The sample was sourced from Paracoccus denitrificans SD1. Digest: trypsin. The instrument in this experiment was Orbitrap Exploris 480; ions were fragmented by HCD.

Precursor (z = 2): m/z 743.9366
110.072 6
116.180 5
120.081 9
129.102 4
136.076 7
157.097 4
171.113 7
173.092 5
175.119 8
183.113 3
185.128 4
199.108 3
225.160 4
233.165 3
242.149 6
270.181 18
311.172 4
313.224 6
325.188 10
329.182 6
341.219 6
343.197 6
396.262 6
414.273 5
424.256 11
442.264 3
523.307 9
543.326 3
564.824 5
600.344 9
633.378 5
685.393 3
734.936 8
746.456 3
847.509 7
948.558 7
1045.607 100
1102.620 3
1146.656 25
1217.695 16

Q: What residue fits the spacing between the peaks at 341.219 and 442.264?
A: The distance between the peaks is 101.045, which fits the residue mass of threonine (T), 101.048.

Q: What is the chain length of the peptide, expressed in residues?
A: 14 residues in total.

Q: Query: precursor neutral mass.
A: Applying (m/z − 1.00728) × 2 yields 1485.859 Da.

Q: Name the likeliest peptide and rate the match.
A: VGLATPTTLMLTLR (99%)

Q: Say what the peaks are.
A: 129.102 -> a2 | 157.097 -> b2 | 171.113 -> GL internal | 173.092 -> AT internal | 175.119 -> y1 | 185.128 -> LA internal | 199.108 -> TP internal | 242.149 -> GLA internal | 270.181 -> b3 | 313.224 -> a4 | 341.219 -> b4 | 343.197 -> GLAT internal | 414.273 -> a5 | 424.256 -> y7++ | 442.264 -> b5 | 523.307 -> y9++ | 564.824 -> y10-H2O++ | 600.344 -> y11-H2O++ | 633.378 -> y5 | 685.393 -> y13-H2O++ | 734.936 -> precursor-H2O++ | 746.456 -> y6 | 847.509 -> y7 | 948.558 -> y8 | 1045.607 -> y9 | 1146.656 -> y10 | 1217.695 -> y11